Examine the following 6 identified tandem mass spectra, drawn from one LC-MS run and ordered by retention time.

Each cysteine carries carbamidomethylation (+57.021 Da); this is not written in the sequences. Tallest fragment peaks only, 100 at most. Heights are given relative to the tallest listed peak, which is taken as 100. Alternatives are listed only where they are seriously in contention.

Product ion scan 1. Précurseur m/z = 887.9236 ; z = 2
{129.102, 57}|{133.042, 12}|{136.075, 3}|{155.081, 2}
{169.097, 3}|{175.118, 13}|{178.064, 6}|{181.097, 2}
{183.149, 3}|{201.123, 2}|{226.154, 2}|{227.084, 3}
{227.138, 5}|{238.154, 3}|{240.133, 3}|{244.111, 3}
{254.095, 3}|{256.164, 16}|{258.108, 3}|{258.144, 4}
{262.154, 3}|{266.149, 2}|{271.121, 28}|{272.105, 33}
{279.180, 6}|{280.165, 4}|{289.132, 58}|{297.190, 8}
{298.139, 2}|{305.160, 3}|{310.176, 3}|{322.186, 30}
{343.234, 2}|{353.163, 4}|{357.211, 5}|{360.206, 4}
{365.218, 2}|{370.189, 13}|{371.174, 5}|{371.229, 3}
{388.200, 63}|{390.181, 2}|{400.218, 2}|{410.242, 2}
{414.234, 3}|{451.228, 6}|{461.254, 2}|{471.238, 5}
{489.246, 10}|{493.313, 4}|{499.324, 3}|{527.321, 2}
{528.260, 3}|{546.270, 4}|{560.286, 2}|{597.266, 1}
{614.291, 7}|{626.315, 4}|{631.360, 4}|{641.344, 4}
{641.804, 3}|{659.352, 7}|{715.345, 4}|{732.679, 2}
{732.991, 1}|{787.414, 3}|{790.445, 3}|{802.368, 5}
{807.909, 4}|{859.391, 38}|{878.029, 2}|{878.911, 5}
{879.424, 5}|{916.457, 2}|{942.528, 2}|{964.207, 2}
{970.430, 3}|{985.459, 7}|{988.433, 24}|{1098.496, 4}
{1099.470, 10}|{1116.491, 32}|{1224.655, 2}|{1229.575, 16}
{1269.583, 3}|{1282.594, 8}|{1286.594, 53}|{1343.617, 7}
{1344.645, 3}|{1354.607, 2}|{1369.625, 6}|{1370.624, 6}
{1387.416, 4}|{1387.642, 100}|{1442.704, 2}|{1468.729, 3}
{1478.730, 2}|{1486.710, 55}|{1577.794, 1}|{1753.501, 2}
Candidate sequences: {"CKVTGLQEGSTYEFR": "very high, 99%"}
Precursor error: -1.7 ppm | Observed mass: 1773.833 Da
Identified fragments: {"175.118": "y1", "322.186": "y2", "451.228": "y3", "614.291": "y4", "715.345": "y5", "802.368": "y6", "859.391": "y7", "988.433": "y8", "1116.491": "y9", "1229.575": "y10", "1286.594": "y11", "1387.642": "y12", "1486.710": "y13", "807.909": "y14++", "289.132": "b2", "388.200": "b3", "489.246": "b4", "546.270": "b5", "659.352": "b6", "787.414": "b7", "916.457": "b8", "305.160": "y2-NH3", "597.266": "y4-NH3", "970.430": "y8-H2O", "1099.470": "y9-NH3", "1369.625": "y12-H2O", "1370.624": "y12-NH3", "271.121": "b2-H2O", "272.105": "b2-NH3", "370.189": "b3-H2O", "371.174": "b3-NH3", "471.238": "b4-H2O", "528.260": "b5-H2O", "641.344": "b6-H2O", "133.042": "a1", "360.206": "a3", "461.254": "a4", "631.360": "a6", "878.911": "parent-H2O++", "201.123": "int. VT", "240.133": "int. VTG-H2O", "258.108": "int. QE", "258.144": "int. VTG", "371.229": "int. VTGL", "400.218": "int. TGLQ", "136.075": "imm. Y"}

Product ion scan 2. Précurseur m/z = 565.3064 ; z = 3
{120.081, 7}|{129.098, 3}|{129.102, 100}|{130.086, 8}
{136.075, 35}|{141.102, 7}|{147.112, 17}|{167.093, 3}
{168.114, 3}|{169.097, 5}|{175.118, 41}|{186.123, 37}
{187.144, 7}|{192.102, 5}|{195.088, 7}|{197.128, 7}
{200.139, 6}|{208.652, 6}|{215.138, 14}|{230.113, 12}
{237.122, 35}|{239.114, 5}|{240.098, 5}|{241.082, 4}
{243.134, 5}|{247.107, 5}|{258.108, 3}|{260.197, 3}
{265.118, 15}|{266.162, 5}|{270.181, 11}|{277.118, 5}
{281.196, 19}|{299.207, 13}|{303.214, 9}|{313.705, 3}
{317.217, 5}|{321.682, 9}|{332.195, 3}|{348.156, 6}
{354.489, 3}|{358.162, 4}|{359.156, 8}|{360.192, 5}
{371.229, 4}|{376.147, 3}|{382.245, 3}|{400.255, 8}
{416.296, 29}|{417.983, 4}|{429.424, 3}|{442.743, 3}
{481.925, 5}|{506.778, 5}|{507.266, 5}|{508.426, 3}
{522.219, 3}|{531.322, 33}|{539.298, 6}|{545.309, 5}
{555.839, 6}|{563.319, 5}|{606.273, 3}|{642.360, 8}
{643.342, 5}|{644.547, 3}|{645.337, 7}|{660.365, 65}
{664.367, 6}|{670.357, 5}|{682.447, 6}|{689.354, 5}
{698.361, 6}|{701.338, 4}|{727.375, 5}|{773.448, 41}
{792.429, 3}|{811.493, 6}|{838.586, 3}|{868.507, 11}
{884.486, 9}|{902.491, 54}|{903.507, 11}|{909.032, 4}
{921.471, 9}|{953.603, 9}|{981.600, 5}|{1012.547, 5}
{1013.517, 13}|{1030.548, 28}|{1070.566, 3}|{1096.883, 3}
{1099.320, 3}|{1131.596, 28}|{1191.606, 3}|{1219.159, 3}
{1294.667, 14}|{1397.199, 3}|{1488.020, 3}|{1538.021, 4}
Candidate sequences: {"GKLTYTQQ[Deamidated]LEDLKR": "very high, 99%"}
Precursor error: -4.3 ppm | Observed mass: 1692.897 Da
Identified fragments: {"175.118": "y1", "303.214": "y2", "416.296": "y3", "208.652": "y3++", "531.322": "y4", "266.162": "y4++", "660.365": "y5", "773.448": "y6", "902.491": "y7", "1030.548": "y8", "1131.596": "y9", "1294.667": "y10", "698.361": "y11++", "186.123": "b2", "299.207": "b3", "400.255": "b4", "563.319": "b5", "664.367": "b6", "792.429": "b7", "921.471": "b8", "200.139": "y3-NH3++", "642.360": "y5-H2O", "643.342": "y5-NH3", "321.682": "y5-H2O++", "884.486": "y7-H2O", "442.743": "y7-H2O++", "1012.547": "y8-H2O", "1013.517": "y8-NH3", "506.778": "y8-H2O++", "507.266": "y8-NH3++", "689.354": "y11-H2O++", "168.114": "b2-H2O", "169.097": "b2-NH3", "281.196": "b3-H2O", "141.102": "b3-H2O++", "382.245": "b4-H2O", "545.309": "b5-H2O", "187.144": "int. LT-CO", "197.128": "int. LT-H2O", "215.138": "int. LT", "230.113": "int. TQ", "237.122": "int. TY-CO", "243.134": "int. Q[Deamidated]L", "247.107": "int. TY-H2O", "258.108": "int. QQ[Deamidated]", "265.118": "int. TY", "358.162": "int. LED", "359.156": "int. TQQ[Deamidated]", "522.219": "int. YTQQ[Deamidated]", "136.075": "imm. Y"}

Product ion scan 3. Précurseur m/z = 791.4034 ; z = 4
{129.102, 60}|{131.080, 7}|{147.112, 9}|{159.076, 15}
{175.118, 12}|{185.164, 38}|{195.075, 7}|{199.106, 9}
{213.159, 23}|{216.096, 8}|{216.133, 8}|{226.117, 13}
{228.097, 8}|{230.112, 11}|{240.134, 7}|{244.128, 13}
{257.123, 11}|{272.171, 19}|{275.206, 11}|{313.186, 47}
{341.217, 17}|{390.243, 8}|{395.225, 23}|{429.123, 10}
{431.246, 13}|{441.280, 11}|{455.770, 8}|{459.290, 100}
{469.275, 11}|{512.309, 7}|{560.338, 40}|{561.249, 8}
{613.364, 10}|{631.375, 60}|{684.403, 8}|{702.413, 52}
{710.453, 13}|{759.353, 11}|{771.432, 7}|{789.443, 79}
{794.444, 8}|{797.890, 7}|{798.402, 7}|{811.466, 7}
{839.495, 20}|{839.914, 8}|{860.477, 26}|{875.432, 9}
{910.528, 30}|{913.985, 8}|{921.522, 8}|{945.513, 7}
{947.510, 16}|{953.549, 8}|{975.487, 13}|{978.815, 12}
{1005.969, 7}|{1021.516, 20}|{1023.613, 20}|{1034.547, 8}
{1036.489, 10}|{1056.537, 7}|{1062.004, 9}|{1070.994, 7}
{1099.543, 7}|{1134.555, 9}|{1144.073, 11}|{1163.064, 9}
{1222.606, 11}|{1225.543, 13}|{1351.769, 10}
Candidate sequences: {"VLQQKLEAIEDDSVKETDSSSASAATPSKK": "very high, 99%"}
Precursor error: -3.0 ppm | Observed mass: 3161.584 Da
Identified fragments: {"147.112": "y1", "275.206": "y2", "459.290": "y4", "560.338": "y5", "631.375": "y6", "702.413": "y7", "789.443": "y8", "395.225": "y8++", "860.477": "y9", "947.510": "y10", "1034.547": "y11", "797.890": "y16++", "1005.969": "y20++", "213.159": "b2", "341.217": "b3", "469.275": "b4", "710.453": "b6", "839.495": "b7", "910.528": "b8", "455.770": "b8++", "1023.613": "b9", "512.309": "b9++", "1021.516": "b18++", "129.102": "y1-H2O", "441.280": "y4-H2O", "613.364": "y6-H2O", "684.403": "y7-H2O", "771.432": "y8-H2O", "1099.543": "b20-H2O++", "185.164": "a2", "131.080": "int. SA-CO", "159.076": "int. SA", "199.106": "int. TP", "216.133": "int. SK", "226.117": "int. AAT-H2O", "230.112": "int. ASA", "244.128": "int. AAT", "257.123": "int. QQ", "313.186": "int. PSK"}

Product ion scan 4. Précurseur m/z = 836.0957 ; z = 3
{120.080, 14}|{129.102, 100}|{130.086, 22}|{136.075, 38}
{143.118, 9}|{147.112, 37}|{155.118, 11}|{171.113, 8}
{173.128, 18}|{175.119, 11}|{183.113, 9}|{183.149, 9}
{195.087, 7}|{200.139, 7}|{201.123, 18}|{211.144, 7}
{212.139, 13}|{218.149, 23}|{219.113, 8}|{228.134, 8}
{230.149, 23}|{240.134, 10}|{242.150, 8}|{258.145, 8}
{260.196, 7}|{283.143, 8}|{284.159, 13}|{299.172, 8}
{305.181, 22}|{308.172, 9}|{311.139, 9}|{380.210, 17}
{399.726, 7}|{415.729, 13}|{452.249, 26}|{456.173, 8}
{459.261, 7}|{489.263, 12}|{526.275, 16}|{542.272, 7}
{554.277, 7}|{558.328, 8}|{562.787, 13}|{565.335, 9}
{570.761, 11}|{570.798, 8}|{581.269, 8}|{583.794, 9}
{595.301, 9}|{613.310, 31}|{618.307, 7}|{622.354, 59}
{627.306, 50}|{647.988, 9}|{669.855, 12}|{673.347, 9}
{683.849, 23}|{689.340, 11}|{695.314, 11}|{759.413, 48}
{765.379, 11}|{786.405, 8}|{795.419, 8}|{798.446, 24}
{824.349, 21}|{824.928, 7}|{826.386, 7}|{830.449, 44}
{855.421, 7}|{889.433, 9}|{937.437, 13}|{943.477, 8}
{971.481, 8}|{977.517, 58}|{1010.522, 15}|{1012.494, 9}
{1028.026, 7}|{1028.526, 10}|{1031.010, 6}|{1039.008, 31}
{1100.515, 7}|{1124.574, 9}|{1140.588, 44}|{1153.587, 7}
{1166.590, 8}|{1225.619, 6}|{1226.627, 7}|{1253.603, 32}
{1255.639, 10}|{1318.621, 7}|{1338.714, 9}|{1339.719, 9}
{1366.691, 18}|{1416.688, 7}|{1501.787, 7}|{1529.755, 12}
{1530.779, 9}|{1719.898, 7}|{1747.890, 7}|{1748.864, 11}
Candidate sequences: {"ISTKPRDPDNELYFAHGLFSAK": "very high, 99%"}
Precursor error: +0.0 ppm | Observed mass: 2505.265 Da
Identified fragments: {"147.112": "y1", "218.149": "y2", "305.181": "y3", "452.249": "y4", "565.335": "y5", "622.354": "y6", "759.413": "y7", "380.210": "y7++", "830.449": "y8", "415.729": "y8++", "977.517": "y9", "489.263": "y9++", "1140.588": "y10", "570.798": "y10++", "1039.008": "y18++", "1153.587": "y20++", "201.123": "b2", "798.446": "b7", "399.726": "b7++", "1010.522": "b9", "1124.574": "b10", "562.787": "b10++", "1253.603": "b11", "627.306": "b11++", "1366.691": "b12", "683.849": "b12++", "1529.755": "b13", "765.379": "b13++", "971.481": "b17++", "129.102": "y1-H2O", "130.086": "y1-NH3", "200.139": "y2-H2O", "183.113": "b2-H2O", "284.159": "b3-H2O", "554.277": "b10-NH3++", "618.307": "b11-H2O++", "173.128": "a2", "1225.619": "a11", "143.118": "int. GL-CO", "171.113": "int. GL", "195.087": "int. HG", "212.139": "int. TK-H2O", "219.113": "int. FA", "230.149": "int. TK", "283.143": "int. YF-CO", "308.172": "int. HGL", "311.139": "int. YF", "456.173": "int. PDNE", "581.269": "int. PRDPD", "695.314": "int. PRDPDN", "120.080": "imm. F", "136.075": "imm. Y", "1226.627": "a11 M+1"}

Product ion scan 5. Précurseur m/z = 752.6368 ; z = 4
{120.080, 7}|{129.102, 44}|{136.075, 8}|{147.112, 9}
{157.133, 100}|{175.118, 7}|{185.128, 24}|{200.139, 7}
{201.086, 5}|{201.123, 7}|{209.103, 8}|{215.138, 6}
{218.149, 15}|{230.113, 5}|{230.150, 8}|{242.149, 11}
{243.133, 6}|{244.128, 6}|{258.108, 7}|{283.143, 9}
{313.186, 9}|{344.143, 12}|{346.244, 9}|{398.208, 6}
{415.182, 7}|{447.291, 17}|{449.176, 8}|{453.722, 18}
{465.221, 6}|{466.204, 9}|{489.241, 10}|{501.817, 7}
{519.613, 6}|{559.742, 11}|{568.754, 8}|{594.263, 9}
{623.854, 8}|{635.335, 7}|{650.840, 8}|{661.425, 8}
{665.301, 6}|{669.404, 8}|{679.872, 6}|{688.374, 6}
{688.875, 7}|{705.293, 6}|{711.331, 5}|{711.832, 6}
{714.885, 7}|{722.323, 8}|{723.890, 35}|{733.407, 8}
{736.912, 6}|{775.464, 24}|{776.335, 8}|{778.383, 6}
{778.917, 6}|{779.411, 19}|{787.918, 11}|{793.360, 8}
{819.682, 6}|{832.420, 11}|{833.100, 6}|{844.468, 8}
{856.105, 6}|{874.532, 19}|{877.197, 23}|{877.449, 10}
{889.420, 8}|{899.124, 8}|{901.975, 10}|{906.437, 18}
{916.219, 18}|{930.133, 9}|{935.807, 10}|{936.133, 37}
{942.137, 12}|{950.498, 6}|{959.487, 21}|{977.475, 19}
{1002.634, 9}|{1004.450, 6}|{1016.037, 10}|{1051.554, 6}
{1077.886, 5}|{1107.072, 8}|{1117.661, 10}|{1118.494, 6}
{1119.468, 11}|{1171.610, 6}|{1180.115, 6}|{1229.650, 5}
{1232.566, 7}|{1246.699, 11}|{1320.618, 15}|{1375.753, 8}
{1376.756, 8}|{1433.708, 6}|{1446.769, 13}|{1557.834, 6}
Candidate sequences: {"ALQEAHQQALDDLQAEEDKVNTLTKAK": "very high, 99%"}
Precursor error: -2.6 ppm | Observed mass: 3006.518 Da
Identified fragments: {"147.112": "y1", "218.149": "y2", "346.244": "y3", "447.291": "y4", "661.425": "y6", "775.464": "y7", "874.532": "y8", "1002.634": "y9", "501.817": "y9++", "1117.661": "y10", "1246.699": "y11", "623.854": "y11++", "1375.753": "y12", "688.374": "y12++", "1446.769": "y13", "723.890": "y13++", "787.918": "y14++", "844.468": "y15++", "901.975": "y16++", "959.487": "y17++", "1016.037": "y18++", "1051.554": "y19++", "832.420": "y22+++", "856.105": "y23+++", "899.124": "y24+++", "185.128": "b2", "313.186": "b3", "778.383": "b7", "906.437": "b8", "453.722": "b8++", "977.475": "b9", "489.241": "b9++", "1320.618": "b12", "1433.708": "b13", "129.102": "y1-H2O", "200.139": "y2-H2O", "201.123": "y2-NH3", "1229.650": "y11-NH3", "679.872": "y12-NH3++", "714.885": "y13-H2O++", "778.917": "y14-H2O++", "779.411": "y14-NH3++", "950.498": "y17-H2O++", "1107.072": "y20-NH3++", "889.420": "b8-NH3", "157.133": "a2", "201.086": "int. EA", "209.103": "int. AH", "215.138": "int. TL", "230.113": "int. QE-CO", "230.150": "int. TK", "242.149": "int. LQ", "244.128": "int. DK", "258.108": "int. QE", "344.143": "int. LDD", "415.182": "int. ALDD", "465.221": "int. AHQQ", "466.204": "int. QEAH", "688.875": "y12++ M+1", "1376.756": "y12 M+1"}

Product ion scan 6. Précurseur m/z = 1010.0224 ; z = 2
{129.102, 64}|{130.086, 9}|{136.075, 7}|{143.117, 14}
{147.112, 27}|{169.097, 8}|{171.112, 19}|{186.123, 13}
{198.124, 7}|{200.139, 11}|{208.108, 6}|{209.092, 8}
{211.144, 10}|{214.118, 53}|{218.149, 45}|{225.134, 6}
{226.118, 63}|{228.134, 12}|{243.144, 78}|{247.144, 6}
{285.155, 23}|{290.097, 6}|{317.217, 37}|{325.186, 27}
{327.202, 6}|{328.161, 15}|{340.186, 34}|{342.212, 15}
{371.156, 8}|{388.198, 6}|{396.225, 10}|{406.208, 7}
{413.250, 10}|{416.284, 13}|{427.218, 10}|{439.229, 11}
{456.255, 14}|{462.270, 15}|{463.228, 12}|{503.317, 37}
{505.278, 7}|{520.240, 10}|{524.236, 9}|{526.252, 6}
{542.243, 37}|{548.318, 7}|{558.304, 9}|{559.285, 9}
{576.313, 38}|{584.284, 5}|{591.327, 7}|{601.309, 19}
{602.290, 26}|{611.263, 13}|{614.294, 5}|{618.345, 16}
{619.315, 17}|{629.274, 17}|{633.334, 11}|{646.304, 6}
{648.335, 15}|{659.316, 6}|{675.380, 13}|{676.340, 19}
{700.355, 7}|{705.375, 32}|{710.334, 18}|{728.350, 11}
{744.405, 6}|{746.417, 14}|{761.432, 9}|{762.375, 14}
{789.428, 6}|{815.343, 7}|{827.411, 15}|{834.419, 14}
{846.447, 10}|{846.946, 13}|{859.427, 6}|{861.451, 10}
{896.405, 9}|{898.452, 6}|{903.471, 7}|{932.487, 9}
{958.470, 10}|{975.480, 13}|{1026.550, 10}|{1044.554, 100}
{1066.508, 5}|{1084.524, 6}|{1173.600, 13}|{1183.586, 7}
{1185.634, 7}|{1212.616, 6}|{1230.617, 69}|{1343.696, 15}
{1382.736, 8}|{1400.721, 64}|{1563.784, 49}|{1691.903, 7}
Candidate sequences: {"[Carbamyl]-AVNKYGIGEPLESDSVVAK": "very high, 99%"}
Precursor error: -0.9 ppm | Observed mass: 2018.030 Da
Identified fragments: {"147.112": "y1", "218.149": "y2", "317.217": "y3", "416.284": "y4", "503.317": "y5", "618.345": "y6", "705.375": "y7", "834.419": "y8", "1044.554": "y10", "1173.600": "y11", "1230.617": "y12", "1343.696": "y13", "1400.721": "y14", "1563.784": "y15", "903.471": "y17++", "214.118": "b2", "328.161": "b3", "456.255": "b4", "619.315": "b5", "676.340": "b6", "789.428": "b7", "846.447": "b8", "975.480": "b9", "129.102": "y1-H2O", "130.086": "y1-NH3", "200.139": "y2-H2O", "1026.550": "y10-H2O", "1212.616": "y12-H2O", "439.229": "b4-NH3", "601.309": "b5-H2O", "602.290": "b5-NH3", "659.316": "b6-NH3", "186.123": "a2", "591.327": "a5", "761.432": "a7", "143.117": "int. GI-CO", "171.112": "int. GI", "211.144": "int. PL", "228.134": "int. GIG", "243.144": "int. NK", "290.097": "int. SDS", "340.186": "int. EPL", "342.212": "int. VNK", "406.208": "int. NKY", "427.218": "int. PLES", "462.270": "int. KYGI", "463.228": "int. NKYG", "505.278": "int. VNKY", "542.243": "int. PLESD", "629.274": "int. PLESDS", "136.075": "imm. Y"}

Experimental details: Sample: Homo sapiens. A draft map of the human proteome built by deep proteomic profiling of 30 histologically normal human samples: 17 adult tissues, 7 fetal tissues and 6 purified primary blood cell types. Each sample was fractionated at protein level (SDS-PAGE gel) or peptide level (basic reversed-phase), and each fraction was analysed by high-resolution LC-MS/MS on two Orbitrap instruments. Experimental condition: clinical group: histologically normal; time: fetal; material: heart; extract: basic reversed-phase peptide fractionation; method: basic reversed-phase fractionation, LTQ Orbitrap Elite; fraction: 26. Digestion: trypsin. These are HCD spectra.